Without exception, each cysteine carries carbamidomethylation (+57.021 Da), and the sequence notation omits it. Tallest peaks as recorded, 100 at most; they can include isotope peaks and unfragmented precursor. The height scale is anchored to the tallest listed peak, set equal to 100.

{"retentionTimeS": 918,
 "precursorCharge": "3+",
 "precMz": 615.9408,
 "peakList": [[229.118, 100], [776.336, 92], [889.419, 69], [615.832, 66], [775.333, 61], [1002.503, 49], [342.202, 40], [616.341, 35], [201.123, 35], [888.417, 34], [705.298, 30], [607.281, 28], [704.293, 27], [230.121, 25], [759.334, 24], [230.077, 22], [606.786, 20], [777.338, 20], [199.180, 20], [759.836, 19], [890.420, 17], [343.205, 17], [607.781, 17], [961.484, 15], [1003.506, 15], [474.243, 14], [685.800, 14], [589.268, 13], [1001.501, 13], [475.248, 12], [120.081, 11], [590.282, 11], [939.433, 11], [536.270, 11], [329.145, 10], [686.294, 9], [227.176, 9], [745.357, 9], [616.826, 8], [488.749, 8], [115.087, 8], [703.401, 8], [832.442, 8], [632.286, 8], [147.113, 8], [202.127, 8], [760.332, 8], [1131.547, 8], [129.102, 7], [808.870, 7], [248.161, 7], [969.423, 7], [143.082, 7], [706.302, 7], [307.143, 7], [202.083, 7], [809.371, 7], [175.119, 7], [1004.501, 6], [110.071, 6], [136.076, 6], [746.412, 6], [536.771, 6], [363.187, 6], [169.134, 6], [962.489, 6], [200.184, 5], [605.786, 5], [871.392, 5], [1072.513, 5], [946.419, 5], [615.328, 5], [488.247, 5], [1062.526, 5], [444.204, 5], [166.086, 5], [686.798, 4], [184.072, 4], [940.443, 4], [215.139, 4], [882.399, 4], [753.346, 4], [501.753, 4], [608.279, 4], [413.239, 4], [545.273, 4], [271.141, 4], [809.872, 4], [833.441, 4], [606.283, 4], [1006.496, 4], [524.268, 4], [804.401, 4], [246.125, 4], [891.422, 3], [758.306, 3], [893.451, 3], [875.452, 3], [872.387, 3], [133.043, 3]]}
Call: NDVFCLQSHDSVHCK, probability 0.90
PTMs: only the fixed ones; Calculated mass: 1844.7934 Da; Precursor error: +3.9 ppm; Intensity explained: 14%; Cleavages seen: 9 of 14; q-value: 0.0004
Matched peaks: 759.334 y12^2, 230.077 b2, 759.836 y12^2 M+1, 685.800 y11^2, 120.081 imm(F), 329.145 b3, 147.113 y1, 760.332 y12^2 M+2, 129.102 y1-H2O, 808.870 y13^2, 969.423 y8, 307.143 y2, 202.083 a2, 809.371 y13^2 M+1, 110.071 imm(H), 605.786 y10^2, 946.419 b8-H2O, 444.204 y3, 882.399 y7, 809.872 y13^2 M+2, 606.283 y10^2 M+1, 133.043 imm(C(cam))

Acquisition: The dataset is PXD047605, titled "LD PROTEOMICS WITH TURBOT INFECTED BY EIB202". In terms of species, the sample is from Scophthalmus maximus. The protease here was trypsin. Fragmentation: HCD; instrument: Q Exactive HF.